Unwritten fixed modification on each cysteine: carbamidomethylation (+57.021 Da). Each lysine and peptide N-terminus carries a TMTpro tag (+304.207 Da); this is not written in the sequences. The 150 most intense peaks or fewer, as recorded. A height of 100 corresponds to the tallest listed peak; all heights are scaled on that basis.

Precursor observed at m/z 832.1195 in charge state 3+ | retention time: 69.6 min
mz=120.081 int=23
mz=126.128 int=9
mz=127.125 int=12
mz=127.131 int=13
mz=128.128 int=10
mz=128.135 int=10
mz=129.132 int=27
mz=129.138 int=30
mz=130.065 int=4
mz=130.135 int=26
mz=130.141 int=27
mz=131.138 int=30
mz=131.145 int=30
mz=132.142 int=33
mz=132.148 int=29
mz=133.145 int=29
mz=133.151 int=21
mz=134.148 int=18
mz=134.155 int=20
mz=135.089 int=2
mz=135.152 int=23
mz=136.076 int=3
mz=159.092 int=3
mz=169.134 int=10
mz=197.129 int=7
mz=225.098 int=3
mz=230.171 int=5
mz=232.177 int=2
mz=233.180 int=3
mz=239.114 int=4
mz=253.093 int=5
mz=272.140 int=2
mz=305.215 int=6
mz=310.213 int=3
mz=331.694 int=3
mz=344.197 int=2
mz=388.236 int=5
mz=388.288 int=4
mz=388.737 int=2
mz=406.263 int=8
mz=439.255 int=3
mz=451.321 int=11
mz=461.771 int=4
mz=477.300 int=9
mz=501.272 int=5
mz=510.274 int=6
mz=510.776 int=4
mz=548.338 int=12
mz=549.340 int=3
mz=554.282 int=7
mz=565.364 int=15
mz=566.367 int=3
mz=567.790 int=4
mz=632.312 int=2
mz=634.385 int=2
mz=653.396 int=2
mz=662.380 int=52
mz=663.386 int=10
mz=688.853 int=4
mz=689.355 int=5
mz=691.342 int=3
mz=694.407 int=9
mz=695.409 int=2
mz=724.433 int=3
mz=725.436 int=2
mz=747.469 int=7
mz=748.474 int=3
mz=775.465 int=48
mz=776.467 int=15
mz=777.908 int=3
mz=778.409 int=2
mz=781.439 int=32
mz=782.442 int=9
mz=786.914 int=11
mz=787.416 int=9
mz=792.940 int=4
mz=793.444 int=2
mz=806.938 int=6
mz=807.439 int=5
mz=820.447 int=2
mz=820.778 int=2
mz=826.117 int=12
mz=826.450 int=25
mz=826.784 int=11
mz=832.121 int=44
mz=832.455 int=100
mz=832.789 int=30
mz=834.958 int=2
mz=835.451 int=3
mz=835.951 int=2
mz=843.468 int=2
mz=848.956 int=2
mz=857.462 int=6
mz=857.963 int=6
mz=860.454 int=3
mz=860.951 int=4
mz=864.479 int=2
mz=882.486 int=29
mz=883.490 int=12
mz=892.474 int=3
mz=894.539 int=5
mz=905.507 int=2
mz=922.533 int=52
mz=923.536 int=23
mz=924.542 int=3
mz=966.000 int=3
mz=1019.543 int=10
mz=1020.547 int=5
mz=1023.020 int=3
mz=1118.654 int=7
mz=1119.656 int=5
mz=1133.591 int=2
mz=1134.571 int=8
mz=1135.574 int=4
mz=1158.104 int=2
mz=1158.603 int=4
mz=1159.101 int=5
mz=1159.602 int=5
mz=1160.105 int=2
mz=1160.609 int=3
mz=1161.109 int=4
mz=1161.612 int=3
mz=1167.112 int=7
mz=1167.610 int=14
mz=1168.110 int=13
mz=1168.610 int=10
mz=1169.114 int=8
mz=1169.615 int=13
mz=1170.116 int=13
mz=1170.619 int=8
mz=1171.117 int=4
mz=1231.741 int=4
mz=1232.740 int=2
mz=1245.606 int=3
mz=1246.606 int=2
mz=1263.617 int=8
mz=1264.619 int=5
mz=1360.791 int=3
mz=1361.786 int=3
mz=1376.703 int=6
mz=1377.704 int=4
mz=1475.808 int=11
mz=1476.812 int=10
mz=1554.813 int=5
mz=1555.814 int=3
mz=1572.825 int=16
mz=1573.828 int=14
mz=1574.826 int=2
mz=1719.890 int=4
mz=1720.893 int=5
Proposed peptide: TAANIFPVLEDHTSENK (confidence 99%)
PTMs: only the fixed ones | Monoisotopic mass: 2493.3360 Da | Error: +0.2 ppm | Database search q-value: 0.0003 | Specificity: one end was not made by the enzyme | Stretches of unproven order: P7-V8
Labelled peaks: 832.455 (prec+++ M+1), 662.380 (b4+), 922.533 (b6+), 775.465 (b5+), 832.121 (prec+++), 132.142 (tag reporter), 781.439 (y4+), 131.138 (tag reporter), 131.145 (tag reporter), 129.138 (tag reporter), 832.789 (prec+++ M+2), 133.145 (tag reporter), 882.486 (y5+), 132.148 (tag reporter), 129.132 (tag reporter), 130.141 (tag reporter), 130.135 (tag reporter), 826.450 (prec-NH3+++), 120.081 (Imm-F), 923.536 (b6+ M+1), 135.152 (tag reporter), 133.151 (tag reporter), 134.155 (tag reporter), 134.148 (tag reporter), 1572.825 (y11+), 776.467 (b5+ M+1), 565.364 (y2+), 1573.828 (y11+ M+1), 127.131 (tag reporter), 548.338 (b3+), 127.125 (tag reporter), 826.117 (prec-H2O+++), 883.490 (y5+ M+1), 451.321 (y1+), 826.784 (prec-NH3+++ M+1), 1475.808 (b11+), 786.914 (y11++), 128.135 (tag reporter), 663.386 (b4+ M+1), 1019.543 (y6+), 128.128 (tag reporter), 1476.812 (b11+ M+1), 169.134 (PV-CO internal), 787.416 (y11++ M+1), 782.442 (y4+ M+1), 694.407 (y3+), 477.300 (b2+), 126.128 (tag reporter), 1134.571 (y7+), 1263.617 (y8+), 406.263 (b1+), 747.469 (a5+), 1118.654 (b8+), 197.129 (PV internal), 554.282 (PVLED internal), 510.274 (y6++), 1376.703 (y9+), 305.215 (cleaved tag), 857.462 (b13++), 857.963 (b13++ M+1), 806.938 (b12++), 807.439 (b12++ M+1), 253.093 (DH internal), 1119.656 (b8+ M+1), 1020.547 (y6+ M+1), 1720.893 (y12+ M+1), 894.539 (a6+), 501.272 (y6-H2O++), 1264.619 (y8+ M+1), 1554.813 (y11-H2O+), 689.355 (y9++ M+1), 1719.890 (y12+), 1135.574 (y7+ M+1), 1377.704 (y9+ M+1), 860.951 (y12++ M+1), 567.790 (y7++), 510.776 (y6++ M+1), 239.114 (HT internal), 688.853 (y9++), 1231.741 (b9+), 1361.786 (b10+ M+1), 310.213 (PVL internal), 1555.814 (y11-H2O+ M+1), 924.542 (b6+ M+2), 777.908 (y11-H2O++), 860.454 (y12++), 439.255 (PVLE internal), 1360.791 (b10+), 225.098 (DH-CO internal), 691.342 (PVLEDH internal), 1245.606 (y8-H2O+), 549.340 (b3+ M+1), 566.367 (y2+ M+1), 748.474 (a5+ M+1), 1574.826 (y11+ M+2), 1232.740 (b9+ M+1), 634.385 (a4+), 778.409 (y11-H2O++ M+1), 864.479 (y5-H2O+), 848.956 (b13-NH3++), 1246.606 (y8-H2O+ M+1), 905.507 (b6-NH3+), 632.312 (y8++), 695.409 (y3+ M+1), 344.197 (FPV internal)

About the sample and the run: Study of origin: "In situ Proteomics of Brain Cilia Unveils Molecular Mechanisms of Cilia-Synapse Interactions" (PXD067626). Origin (species): Mus musculus. Sample details: extract: streptavidin-enriched biotinylated proteins; fraction: fraction 6. The digestion used trypsin. How were the ions fragmented? By HCD.